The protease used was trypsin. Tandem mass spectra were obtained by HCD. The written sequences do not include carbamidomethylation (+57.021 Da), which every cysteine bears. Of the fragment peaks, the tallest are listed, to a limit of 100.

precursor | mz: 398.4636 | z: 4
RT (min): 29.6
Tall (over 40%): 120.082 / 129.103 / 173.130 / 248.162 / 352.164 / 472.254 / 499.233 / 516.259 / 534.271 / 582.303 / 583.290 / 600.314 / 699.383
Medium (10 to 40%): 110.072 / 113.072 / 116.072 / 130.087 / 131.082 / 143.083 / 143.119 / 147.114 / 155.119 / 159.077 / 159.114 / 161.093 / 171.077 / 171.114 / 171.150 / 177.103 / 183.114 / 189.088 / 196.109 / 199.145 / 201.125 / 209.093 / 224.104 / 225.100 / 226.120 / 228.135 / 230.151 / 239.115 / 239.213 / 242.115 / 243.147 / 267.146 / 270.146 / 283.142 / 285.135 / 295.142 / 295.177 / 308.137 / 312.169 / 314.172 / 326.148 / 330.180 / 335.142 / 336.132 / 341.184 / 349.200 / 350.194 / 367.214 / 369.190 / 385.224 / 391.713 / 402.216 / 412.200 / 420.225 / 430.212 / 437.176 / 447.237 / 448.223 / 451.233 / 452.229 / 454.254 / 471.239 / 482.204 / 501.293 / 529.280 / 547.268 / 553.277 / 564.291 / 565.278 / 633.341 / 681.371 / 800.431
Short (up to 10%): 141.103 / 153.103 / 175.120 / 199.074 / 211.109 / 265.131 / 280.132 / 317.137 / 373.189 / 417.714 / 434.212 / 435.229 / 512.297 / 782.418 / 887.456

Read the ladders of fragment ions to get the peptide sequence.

Precursor m/z = 398.4636, charge = 4+, neutral mass = 1589.825 Da.

y series, C-terminal end first, starting from the mass of water plus a proton (19.018):
y1 147.114: +128.096 = K
y2 248.162: +101.048 = T
y3 385.224: +137.062 = H
y4 472.254: +87.030 = S
y5 600.314: +128.060 = Q
y6 699.383: +99.069 = V
y7 800.431: +101.048 = T
y8 887.456: +87.025 = S
From the last y ion up to MH+: 703.38 = an open gap

From the N-terminus, the b series, with one proton (1.007) as its origin:
b2 243.147: +242.140 = a gap that may be E + L/I, or K + N (this step gives no order)
b4 447.237: +204.090 = a gap that may be F + G (this step gives no order)
b5 534.271: +87.034 = S
b6 633.341: +99.070 = V

The complement of y 887.456 lies 71.04 from b 633.341: A

The steps fix <gap 242.140><gap 204.090>SVASTVQSHTK, where a mass stands for residues that they leave open.

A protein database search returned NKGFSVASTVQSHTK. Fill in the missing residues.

242.140 Da is NK, whose residues add up to 242.138.
204.090 Da is GF, whose residues add up to 204.090.
Peptide mass: 1589.816 Da (calculated).

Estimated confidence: 0.99
Peak annotations: 147.114 [y1]; 248.162 [y2]; 385.224 [y3]; 472.254 [y4]; 600.314 [y5]; 699.383 [y6]; 350.194 [y6++]; 800.431 [y7]; 887.456 [y8]; 243.147 [b2]; 447.237 [b4]; 534.271 [b5]; 633.341 [b6]; 129.103 [y1-H2O]; 130.087 [y1-NH3]; 230.151 [y2-H2O]; 116.072 [y2-NH3++]; 367.214 [y3-H2O]; 582.303 [y5-H2O]; 583.290 [y5-NH3]; 681.371 [y6-H2O]; 782.418 [y7-H2O]; 391.713 [y7-H2O++]; 435.229 [y8-H2O++]; 471.239 [y9-NH3++]; 564.291 [y11-NH3++]; 226.120 [b2-NH3]; 113.072 [b2-H2O++]; 283.142 [b3-NH3]; 430.212 [b4-NH3]; 516.259 [b5-H2O]; 131.082 [int(AS-CO)]; 143.119 [int(VA-CO)]; 159.077 [int(AS)]; 161.093 [int(ST-CO)]; 171.077 [int(ST-H2O)]; 171.114 [int(VA)]; 173.130 [int(TV-CO)]; 183.114 [int(TV-H2O)]; 189.088 [int(ST)]; 201.125 [int(TV)]; 225.100 [int(SH)]; 228.135 [int(VQ)]; 239.115 [int(HT)]; 308.137 [int(SHT-H2O)]; 326.148 [int(SHT)]; 420.225 [int(KGFS)]; 452.229 [int(VQSH)]; 110.072 [imm(H)]; 120.082 [imm(F)]